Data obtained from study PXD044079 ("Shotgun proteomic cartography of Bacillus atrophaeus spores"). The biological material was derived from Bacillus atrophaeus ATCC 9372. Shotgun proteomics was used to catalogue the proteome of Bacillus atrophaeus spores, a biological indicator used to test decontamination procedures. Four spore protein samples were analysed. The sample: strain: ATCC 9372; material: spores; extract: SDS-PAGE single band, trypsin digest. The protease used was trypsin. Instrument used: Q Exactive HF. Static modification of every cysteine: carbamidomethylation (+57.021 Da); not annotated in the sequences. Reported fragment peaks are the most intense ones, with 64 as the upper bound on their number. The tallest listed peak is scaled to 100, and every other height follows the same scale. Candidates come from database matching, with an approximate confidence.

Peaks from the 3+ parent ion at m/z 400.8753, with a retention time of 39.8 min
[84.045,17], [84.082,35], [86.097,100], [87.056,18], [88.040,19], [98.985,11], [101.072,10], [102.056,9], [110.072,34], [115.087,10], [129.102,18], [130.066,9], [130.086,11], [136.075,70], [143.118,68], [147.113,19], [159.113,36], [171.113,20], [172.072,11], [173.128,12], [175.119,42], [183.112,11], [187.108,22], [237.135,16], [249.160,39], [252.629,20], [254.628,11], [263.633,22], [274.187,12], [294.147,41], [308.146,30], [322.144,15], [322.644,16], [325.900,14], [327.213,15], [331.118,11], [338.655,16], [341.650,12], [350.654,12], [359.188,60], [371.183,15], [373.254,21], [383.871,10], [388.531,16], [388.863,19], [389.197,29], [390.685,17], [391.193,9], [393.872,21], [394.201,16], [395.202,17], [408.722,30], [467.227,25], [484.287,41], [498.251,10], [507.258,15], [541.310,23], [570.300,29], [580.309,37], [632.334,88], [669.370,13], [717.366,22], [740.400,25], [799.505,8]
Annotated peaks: 175.119 = y1, 467.227 = y3, 580.309 = y4, 717.366 = y5, 359.188 = y5 2+, 408.722 = y6 2+, 172.072 = b2, 87.056 = a1, 395.202 = parent-NH3 3+, 84.045 = immonium E-H2O, 86.097 = immonium L/I, 102.056 = immonium E, 110.072 = immonium H, 136.075 = immonium Y
Best match: NGNVVHLYER
Reliability: confident, 99%
Next best: none close
Theoretical neutral mass: 1199.6047 Da
Cleavages seen: 6 of 9
Species: Bacillus atrophaeus
Neutral mass: 1199.604 Da
Stretches of unproven order: N1-G2, N3-V4, Y8-E9